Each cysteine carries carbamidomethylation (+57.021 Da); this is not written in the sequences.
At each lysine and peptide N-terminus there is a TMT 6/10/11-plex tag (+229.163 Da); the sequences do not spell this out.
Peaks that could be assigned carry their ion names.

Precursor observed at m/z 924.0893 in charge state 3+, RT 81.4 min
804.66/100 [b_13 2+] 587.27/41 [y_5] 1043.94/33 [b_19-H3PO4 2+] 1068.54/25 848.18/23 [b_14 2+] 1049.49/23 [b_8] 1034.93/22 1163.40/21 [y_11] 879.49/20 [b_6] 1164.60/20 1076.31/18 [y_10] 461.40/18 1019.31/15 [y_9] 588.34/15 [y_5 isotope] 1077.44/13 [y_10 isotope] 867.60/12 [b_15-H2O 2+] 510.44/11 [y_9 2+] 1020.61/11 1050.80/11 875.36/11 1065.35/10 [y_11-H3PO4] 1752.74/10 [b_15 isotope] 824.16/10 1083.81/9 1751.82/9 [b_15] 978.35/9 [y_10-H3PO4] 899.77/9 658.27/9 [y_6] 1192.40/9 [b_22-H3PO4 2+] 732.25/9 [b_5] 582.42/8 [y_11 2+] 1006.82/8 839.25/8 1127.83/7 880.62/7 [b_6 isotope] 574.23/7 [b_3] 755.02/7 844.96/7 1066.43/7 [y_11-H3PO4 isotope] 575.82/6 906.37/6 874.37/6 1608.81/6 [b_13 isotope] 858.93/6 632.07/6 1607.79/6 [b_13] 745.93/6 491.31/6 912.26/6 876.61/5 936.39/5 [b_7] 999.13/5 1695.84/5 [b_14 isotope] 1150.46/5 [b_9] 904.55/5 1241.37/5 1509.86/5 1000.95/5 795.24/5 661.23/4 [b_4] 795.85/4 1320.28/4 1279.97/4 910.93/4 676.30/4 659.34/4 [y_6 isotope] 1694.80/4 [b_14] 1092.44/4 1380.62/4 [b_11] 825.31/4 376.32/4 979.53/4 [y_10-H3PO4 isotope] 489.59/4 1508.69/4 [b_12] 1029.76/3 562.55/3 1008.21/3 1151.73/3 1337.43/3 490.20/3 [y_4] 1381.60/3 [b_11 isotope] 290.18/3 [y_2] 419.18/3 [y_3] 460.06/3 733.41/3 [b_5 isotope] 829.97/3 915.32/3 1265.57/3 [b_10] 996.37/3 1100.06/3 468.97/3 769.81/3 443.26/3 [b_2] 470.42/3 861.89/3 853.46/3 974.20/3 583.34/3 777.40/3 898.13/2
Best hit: NVMSAFGLTDDQVSGPPS[Phospho]APAEDR (confident)
Modifications: phosphorylation on S18 | Calculated mass: 2769.2520 Da | Precursor error: -2.1 ppm | Explained intensity: 59% | Backbone bonds with an ion: 19 of 23 | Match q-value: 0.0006 | Organism: Homo sapiens

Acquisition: The sample was taken from Homo sapiens. Sample conditions: strain: HEK293T; material: cells; extract: phosphopeptide enrichment (Fe-NTA); fraction: 6. Protease used: trypsin. Measured on Orbitrap Fusion Lumos (CID). MS2 resolution: low (0.5 m/z tolerance).